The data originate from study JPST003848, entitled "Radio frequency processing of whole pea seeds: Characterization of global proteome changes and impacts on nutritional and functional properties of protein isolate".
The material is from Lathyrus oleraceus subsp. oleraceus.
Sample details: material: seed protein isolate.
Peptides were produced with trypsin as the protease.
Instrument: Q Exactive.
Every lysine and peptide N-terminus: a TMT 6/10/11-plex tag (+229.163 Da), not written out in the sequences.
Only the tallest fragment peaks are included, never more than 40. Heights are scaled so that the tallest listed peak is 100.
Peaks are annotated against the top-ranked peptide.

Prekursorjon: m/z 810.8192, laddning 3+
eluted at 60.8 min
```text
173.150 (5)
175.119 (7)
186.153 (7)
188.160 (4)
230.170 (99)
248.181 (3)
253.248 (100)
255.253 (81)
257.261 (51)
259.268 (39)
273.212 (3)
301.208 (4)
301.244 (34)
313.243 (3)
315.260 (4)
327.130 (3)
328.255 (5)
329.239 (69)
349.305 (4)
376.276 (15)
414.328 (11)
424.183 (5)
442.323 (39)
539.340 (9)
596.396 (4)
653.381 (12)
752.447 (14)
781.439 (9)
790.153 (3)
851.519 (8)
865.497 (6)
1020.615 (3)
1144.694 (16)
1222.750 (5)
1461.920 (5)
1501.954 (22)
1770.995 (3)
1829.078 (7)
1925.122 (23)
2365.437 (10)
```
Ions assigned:
- 230.170: tag ion
- 301.244: a(1)
- 327.130: internal GPGD
- 329.239: b(1)
- 376.276: y(1)
- 414.328: a(2)
- 424.183: internal PGPGD
- 442.323: b(2)
- 539.340: y(2)
- 596.396: b(4)
- 653.381: y(3)
- 752.447: y(4)
- 781.439: internal PGPGDK
- 851.519: y(5)
- 865.497: b(7)
- 1144.694: y(8)-CH4SO
- 1222.750: b(8)
- 1501.954: y(9)-CH4SO
- 1925.122: y(14)-CH4SO
Peptide call: VIPGPGDKPM(ox)IVVNYK, 0.99
Mods: oxidation on M10 | Formula: C104[13C]12H191N22[15N]3O28S | Error: +1.4 ppm | Explained intensity: 53% | Cleavages seen: 10 of 15 | From protein: Heat shock cognate 70 kDa protein 2 (KIW84_075943, A0A9D4VXS2) | Observed mass: 2429.436 Da | Order not shown by the fragments: P3-G4, P5-D7, P9-I11